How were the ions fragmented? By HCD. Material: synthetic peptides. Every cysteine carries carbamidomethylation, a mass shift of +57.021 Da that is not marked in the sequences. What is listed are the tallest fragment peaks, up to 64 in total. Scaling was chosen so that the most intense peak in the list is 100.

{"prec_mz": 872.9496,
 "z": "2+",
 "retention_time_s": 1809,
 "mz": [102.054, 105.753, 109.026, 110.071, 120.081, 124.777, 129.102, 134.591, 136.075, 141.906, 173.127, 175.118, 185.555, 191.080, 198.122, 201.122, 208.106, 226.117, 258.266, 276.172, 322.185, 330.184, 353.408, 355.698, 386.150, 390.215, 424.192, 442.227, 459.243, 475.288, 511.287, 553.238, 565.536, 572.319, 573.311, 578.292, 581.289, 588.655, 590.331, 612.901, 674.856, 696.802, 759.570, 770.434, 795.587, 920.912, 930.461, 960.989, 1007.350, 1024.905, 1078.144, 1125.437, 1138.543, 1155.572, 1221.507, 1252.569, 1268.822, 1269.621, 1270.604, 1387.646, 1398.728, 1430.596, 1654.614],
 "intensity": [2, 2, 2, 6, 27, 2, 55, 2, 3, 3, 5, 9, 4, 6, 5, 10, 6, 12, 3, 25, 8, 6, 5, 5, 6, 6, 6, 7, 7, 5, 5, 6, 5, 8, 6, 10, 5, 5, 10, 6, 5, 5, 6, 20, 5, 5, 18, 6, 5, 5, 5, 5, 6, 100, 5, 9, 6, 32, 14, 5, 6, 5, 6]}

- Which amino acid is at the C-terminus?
  R, that is, arginine.

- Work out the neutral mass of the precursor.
  Mass (neutral) 1743.885 Da, computed as (m/z − 1.00728) × 2.

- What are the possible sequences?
  VTFKNPQCPTLHFR - almost certain

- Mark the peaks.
  1155.57 y9
1269.62 y10
120.08 imm(F)
276.17 int(FK)
770.43 y6
930.46 y7
226.12 int(PQ)
590.33 b5
578.29 y9++
201.12 b2
1252.57 y10-NH3
175.12 y1
322.19 y2
572.32 b5-H2O
459.24 y3
442.23 y3-NH3
110.07 imm(H)
1138.54 y9-NH3
386.15 int(PQC)
390.22 int(FKN)
330.18 b3-H2O
573.31 b5-NH3
198.12 int(PQ-CO)
173.13 a2

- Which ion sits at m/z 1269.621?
  That peak, m/z 1269.621, is y10: the last 10 residues (NPQCPTLHFR), charge 1+.

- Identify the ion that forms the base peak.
  At m/z 1155.572 the ion is y9, which denotes the last 9 residues (PQCPTLHFR), charge 1+.